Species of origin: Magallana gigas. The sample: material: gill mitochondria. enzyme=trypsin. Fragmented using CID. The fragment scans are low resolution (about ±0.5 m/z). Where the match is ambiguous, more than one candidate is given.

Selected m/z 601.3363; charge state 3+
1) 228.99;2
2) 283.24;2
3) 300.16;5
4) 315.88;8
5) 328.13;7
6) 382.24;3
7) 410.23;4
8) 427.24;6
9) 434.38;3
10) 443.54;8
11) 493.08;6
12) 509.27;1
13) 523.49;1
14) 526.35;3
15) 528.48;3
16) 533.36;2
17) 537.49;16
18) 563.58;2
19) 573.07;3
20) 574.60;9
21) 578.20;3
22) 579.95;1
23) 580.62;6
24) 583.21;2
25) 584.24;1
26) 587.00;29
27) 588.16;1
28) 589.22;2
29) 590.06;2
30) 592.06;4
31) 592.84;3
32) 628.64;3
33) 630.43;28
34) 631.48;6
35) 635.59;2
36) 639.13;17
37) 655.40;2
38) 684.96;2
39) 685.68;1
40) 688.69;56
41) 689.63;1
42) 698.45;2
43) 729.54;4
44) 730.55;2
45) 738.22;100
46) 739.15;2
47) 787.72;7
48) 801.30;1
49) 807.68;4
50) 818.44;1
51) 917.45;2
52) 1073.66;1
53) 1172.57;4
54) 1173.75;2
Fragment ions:
533.36	y5
630.43	y6
315.88	y6++
729.54	y7
443.54	y8++
493.08	y9++
574.60	y10++
639.13	y11++
688.69	y12++
738.22	y13++
787.72	y14++
328.13	b4
427.24	b5
526.35	b6
818.44	b8
917.45	b9
1073.66	b10
537.49	b10++
1172.57	b11
587.00	b11++
635.59	b12++
528.48	b10-H2O++
631.48	y6 isotope
730.55	y7 isotope
1173.75	b11 isotope
Putative peptide: GGNVVVEYVRVPVGTTR (prob. 99%)
Formula: C79H132N24O24; Theoretical neutral mass: 1800.9846 Da; Precursor mass error: +1.4 ppm; Cleavages seen: 10 of 16; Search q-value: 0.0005; Precursor neutral mass: 1800.987 Da; Stretches of unproven order: G1-N3, V13-R17